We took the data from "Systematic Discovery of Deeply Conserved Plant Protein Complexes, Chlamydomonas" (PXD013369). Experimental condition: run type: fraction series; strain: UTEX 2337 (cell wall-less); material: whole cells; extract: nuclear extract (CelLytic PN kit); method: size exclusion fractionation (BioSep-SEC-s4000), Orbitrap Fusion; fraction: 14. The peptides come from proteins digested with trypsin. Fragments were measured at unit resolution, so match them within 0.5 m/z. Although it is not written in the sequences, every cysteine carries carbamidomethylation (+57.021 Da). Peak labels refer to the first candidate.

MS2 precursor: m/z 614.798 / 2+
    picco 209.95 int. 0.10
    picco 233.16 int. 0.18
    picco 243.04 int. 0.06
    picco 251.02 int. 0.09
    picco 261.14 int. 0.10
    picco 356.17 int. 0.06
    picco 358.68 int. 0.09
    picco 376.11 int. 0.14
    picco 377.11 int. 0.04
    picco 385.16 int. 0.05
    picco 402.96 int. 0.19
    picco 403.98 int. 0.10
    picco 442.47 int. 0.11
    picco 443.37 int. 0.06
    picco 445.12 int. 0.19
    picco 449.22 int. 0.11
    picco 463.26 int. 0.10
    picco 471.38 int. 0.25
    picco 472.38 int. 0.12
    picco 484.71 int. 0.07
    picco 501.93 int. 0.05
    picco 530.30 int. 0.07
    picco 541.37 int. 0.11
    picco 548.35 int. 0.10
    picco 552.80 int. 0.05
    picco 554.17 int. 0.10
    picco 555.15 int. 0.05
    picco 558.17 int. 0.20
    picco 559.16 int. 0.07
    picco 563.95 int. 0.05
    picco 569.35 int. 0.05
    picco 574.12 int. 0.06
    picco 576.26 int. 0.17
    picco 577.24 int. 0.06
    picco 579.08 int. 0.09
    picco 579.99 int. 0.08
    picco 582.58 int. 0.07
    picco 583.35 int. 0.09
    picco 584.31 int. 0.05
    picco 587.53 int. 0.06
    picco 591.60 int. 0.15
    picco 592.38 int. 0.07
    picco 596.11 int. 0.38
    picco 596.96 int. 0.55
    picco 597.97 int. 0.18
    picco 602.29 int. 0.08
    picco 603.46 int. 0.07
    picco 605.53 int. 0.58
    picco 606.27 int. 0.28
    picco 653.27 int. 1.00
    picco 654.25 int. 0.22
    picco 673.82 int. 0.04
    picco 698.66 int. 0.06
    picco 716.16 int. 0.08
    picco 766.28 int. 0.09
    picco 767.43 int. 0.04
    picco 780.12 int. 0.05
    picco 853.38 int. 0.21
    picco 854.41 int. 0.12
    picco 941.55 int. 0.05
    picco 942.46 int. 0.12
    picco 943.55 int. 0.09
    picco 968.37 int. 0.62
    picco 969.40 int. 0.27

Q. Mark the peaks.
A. y6 653.27, y9 968.37, p-H2O²⁺ 605.53, y5 596.11, y9 M+1 969.40, y6 M+1 654.25, y8 853.38, b5-H2O 558.17, b4-H2O 445.12, a2 233.16, b5 576.26, b3 376.11, y8 M+1 854.41, y4 449.22, y10²⁺ 541.37, b2 261.14, b4 463.26, y7 766.28, y9²⁺ 484.71, b5-H2O M+1 559.16, b5 M+1 577.24, b2-H2O 243.04, b3 M+1 377.11, y7 M+1 767.43

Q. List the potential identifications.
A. FLDSIGM[+15.9949]SNTK (0.99)

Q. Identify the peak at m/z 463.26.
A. The signal at m/z 463.26 corresponds to b4, namely the first 4 residues (FLDS), charge 1+.

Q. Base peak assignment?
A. m/z: 653.27 | Ion: y6 | Description: the last 6 residues (GMSNTK), charge 1+

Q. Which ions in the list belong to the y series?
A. y4, y5, y6, y7, y8, y9 and y10.